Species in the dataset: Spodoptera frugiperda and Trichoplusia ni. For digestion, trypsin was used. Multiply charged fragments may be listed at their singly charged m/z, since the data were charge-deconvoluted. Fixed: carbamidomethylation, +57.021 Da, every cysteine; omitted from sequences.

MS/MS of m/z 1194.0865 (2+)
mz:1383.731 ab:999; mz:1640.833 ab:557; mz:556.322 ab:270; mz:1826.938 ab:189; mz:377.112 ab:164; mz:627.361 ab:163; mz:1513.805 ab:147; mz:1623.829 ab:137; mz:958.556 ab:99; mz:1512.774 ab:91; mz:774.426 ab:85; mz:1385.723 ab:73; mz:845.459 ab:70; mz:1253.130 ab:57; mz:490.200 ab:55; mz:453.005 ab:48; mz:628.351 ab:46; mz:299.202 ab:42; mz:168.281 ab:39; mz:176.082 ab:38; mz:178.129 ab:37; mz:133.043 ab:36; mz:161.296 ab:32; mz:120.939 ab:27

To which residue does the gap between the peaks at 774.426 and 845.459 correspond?
Gap of 71.033 observed, consistent with residue mass 71.037 for alanine (A).

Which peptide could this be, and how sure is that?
{"TDCLASVQEPVNDIAFAPNLGR": "99%"}

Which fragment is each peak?
133.043 (Imm-C(cam)), 377.112 (b(3)), 490.200 (b(4)), 556.322 (y(5)), 627.361 (y(6)), 774.426 (y(7)), 845.459 (y(8)), 958.556 (y(9)), 1383.731 (y(13)), 1512.774 (y(14)), 1623.829 (y(15)-NH3), 1640.833 (y(15)), 1826.938 (y(17))

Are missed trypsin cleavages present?
No, none.